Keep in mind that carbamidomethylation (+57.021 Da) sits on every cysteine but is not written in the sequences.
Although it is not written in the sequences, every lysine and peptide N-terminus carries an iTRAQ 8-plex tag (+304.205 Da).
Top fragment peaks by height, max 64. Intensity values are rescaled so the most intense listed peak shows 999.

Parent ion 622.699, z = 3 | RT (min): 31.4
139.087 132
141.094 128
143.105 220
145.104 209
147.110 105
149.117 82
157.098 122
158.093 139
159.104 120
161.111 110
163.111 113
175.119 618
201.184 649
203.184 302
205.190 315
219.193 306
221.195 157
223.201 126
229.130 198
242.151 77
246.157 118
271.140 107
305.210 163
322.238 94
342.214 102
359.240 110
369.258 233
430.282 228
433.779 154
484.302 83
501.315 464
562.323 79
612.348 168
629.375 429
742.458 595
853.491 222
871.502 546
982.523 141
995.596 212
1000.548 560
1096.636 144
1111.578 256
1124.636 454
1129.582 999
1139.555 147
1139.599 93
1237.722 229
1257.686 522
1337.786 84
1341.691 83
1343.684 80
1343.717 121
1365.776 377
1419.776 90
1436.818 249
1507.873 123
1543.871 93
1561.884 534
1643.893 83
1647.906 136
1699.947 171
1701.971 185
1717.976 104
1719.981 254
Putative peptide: KEEELQAALAR, firm
Chemical formula: C67[13C]14H140N22[15N]2O25; Theoretical neutral mass: 1865.0832 Da; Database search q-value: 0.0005; Organism: Felis catus; Measured neutral mass: 1865.075 Da; Order not fixed by the main ion series: none
Peaks accounted for: y1-NH3 158.09; y1 175.12; y2-NH3 229.13; int(LQ) 242.15; y2 246.16; int(QAA) 271.14; intact tag 305.21; y3-NH3 342.21; y3 359.24; b1^2 369.26; y4 430.28; b2^2 433.78; y5 501.32; y6-NH3 612.35; y6 629.38; y7 742.46; y8-H2O 853.49; y8 871.50; y9-H2O 982.52; b3 995.60; y9 1000.55; y10-H2O 1111.58; b4 1124.64; y10 1129.58; b5 1237.72; a6 1337.79; b6 1365.78; b7-NH3 1419.78; b7 1436.82; b8 1507.87

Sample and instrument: Species of origin: Felis catus. Sample details: time: 7 days post-infection. Protease: trypsin. Instrument for these spectra: TripleTOF 5600.